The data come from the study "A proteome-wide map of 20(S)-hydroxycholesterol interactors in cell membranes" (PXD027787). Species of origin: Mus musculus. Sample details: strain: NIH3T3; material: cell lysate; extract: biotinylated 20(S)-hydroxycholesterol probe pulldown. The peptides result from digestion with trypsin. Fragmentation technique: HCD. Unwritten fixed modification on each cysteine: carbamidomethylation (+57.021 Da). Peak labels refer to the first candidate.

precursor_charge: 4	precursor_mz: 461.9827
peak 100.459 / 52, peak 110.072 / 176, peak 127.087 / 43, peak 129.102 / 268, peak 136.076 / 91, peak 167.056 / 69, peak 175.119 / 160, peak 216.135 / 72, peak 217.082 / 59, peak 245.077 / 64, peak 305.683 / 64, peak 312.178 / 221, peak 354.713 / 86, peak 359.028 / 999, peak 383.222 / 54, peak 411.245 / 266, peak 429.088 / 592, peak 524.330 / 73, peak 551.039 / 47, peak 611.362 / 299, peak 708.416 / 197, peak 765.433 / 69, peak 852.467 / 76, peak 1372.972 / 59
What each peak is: 110.07 imm. H, 136.08 imm. Y, 175.12 y1, 216.14 SK internal, 217.08 ES internal, 245.08 DE internal, 312.18 y2, 354.71 y6^2, 383.22 y7^2, 411.25 y3, 524.33 y4, 611.36 y5, 708.42 y6, 765.43 y7, 852.47 y8
Candidate: ISKQEYDESGPSIVHR (99%)
Modifications: none; Molecular formula: C79H125N23O28; Monoisotopic mass: 1843.9064 Da; Error: -2.6 ppm; Share of listed intensity explained: 47%; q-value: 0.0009; Neutral mass: 1843.902 Da; Cleavage: one end was not made by the enzyme; Order taken from the database: I1-E8